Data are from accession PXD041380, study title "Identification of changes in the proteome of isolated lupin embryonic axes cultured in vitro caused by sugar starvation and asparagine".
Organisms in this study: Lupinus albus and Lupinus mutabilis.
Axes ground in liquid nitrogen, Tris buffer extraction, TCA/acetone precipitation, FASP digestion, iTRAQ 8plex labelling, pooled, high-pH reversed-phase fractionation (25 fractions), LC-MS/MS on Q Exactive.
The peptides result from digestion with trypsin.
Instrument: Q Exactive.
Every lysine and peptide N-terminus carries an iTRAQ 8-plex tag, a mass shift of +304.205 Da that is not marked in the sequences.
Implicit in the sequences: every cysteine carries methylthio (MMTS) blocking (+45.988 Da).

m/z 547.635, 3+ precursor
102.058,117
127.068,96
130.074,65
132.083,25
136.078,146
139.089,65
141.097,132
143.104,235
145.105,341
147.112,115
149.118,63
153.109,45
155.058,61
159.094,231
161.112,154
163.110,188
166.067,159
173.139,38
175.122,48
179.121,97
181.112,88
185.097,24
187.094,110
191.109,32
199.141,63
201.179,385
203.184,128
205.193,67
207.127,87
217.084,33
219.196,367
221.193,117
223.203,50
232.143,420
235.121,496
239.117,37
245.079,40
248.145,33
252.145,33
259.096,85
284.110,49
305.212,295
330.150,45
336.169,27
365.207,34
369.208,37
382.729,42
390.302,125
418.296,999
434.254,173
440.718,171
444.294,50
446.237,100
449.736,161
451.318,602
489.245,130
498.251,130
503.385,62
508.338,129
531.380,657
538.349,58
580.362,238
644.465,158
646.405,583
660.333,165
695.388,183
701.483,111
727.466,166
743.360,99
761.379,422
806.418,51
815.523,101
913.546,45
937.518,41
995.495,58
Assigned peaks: y1 at 175.122, y2 at 232.143, y4 at 446.237, y6 at 660.333, y7 at 761.379, y9 at 995.495, y9++ at 498.251, b1 at 418.296, b2 at 531.380, b3 at 646.405, y7-H2O at 743.360, y8-H2O++ at 440.718, y9-H2O++ at 489.245, a1 at 390.302, a2 at 503.385, internal PHT at 336.169, tag ion at 305.212
First choice: IIDPHTVDVDGR (very high)
Modifications: only the fixed ones
Elemental formula: C64[13C]7H117N20[15N]O23
Theoretical neutral mass: 1639.8836 Da
Matched intensity: 39%
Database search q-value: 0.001